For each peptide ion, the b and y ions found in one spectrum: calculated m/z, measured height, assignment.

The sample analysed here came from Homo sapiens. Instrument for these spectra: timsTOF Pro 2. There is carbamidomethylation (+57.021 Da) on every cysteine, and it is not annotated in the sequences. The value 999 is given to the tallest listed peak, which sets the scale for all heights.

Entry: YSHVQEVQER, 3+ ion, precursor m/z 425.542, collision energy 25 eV
304.162 237 y2
388.162 999 b3
422.203 230 b7^2
432.220 429 y3
487.230 173 b4
531.289 243 y4
556.278 320 y9^2
615.289 288 b5
660.331 288 y5
744.331 269 b6
788.390 173 y6
887.458 70 y7

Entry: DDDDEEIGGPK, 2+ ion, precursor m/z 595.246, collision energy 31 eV
231.061 74 b2
244.166 89 y2
301.187 128 y3
346.088 320 b3
358.208 999 y4
461.115 160 b4
471.293 364 y5
590.158 84 b5
600.335 335 y6
719.200 54 b6
729.378 455 y7
832.284 25 b7
844.405 312 y8
959.432 396 y9
1074.459 74 y10

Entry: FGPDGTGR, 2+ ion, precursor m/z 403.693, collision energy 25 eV
232.140 338 y2
302.150 296 b3
390.210 805 y4
505.237 860 y5
602.289 601 y6
659.311 999 y7

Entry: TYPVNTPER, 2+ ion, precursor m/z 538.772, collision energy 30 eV
265.118 120 b2
362.171 211 b3
401.214 224 y3
502.262 340 y4
575.282 170 b5
616.305 999 y5
715.373 348 y6
812.426 841 y7
975.489 162 y8

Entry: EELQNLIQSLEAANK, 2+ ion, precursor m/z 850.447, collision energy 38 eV
259.092 922 b2
332.193 307 y3
372.177 999 b3
500.235 815 b4
532.273 815 y5
614.278 584 b5
727.362 400 b6
732.389 154 y7
840.446 615 b7
860.447 415 y8
973.531 522 y9
1086.615 400 y10

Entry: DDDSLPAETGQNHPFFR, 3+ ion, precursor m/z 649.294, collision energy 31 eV
231.061 316 b2
346.088 273 b3
433.120 481 b4
473.238 266 y7^2
546.204 251 b5
552.273 367 y9^2
566.309 618 y4
652.313 496 y11^2
700.839 999 y12^2
703.367 72 y5
739.313 165 b14^2
757.381 295 y13^2
800.897 295 y14^2
817.410 259 y6
858.410 388 y15^2
945.469 165 y7
1103.538 237 y9
1232.581 259 y10

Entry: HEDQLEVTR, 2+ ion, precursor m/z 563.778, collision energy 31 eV
267.109 148 b2
375.235 345 y3
504.278 419 y4
617.362 999 y5
623.278 247 b5
745.420 641 y6
752.321 259 b6
860.447 296 y7
989.490 469 y8